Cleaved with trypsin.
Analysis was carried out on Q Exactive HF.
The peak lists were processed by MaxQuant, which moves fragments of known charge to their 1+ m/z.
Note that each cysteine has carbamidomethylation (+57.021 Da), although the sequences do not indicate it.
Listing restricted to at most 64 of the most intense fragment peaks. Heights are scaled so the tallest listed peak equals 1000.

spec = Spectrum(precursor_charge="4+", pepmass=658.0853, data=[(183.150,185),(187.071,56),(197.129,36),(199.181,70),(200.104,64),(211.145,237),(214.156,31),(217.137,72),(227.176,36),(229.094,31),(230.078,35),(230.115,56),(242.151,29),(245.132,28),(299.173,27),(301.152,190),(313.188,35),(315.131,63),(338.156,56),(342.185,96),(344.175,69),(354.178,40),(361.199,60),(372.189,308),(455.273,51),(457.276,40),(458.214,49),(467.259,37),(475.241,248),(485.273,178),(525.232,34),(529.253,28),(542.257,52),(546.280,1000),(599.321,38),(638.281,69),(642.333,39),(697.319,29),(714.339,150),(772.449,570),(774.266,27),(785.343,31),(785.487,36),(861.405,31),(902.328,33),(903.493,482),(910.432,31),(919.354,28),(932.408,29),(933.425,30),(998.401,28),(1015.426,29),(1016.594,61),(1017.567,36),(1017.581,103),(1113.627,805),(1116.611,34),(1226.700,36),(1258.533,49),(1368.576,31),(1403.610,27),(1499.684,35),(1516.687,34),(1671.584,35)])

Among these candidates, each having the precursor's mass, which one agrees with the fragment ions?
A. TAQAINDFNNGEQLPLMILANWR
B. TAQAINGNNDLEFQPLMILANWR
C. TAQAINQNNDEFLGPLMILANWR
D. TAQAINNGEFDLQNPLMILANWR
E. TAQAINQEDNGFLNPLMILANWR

A, TAQAINDFNNGEQLPLMILANWR.

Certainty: 99%
Labelled peaks: 183.150 -> int. LP-CO; 187.071 -> int. GE; 199.181 -> int. IL-CO; 200.104 -> int. AQ; 211.145 -> int. LP; 214.156 -> int. QL-CO; 217.137 -> int. LM-CO; 227.176 -> int. IL; 229.094 -> int. NN; 230.078 -> int. ND; 242.151 -> int. QL; 245.132 -> int. LM; 299.173 -> int. AIN; 301.152 -> b3; 313.188 -> int. QAI; 315.131 -> int. GEQ; 342.185 -> int. PLM; 344.175 -> y2-NH3; 354.178 -> b4-H2O; 361.199 -> y2; 372.189 -> b4; 457.276 -> a5; 458.214 -> y3-NH3; 467.259 -> b5-H2O; 475.241 -> y3; 485.273 -> b5; 529.253 -> y4-NH3; 546.280 -> y4; 599.321 -> b6; 642.333 -> y5-NH3; 697.319 -> b7-NH3; 714.339 -> b7; 772.449 -> y6; 861.405 -> b8; 903.493 -> y7; 1113.627 -> y9; 1226.700 -> y10; 1258.533 -> b12-NH3; 1403.610 -> b13; 1499.684 -> b14-NH3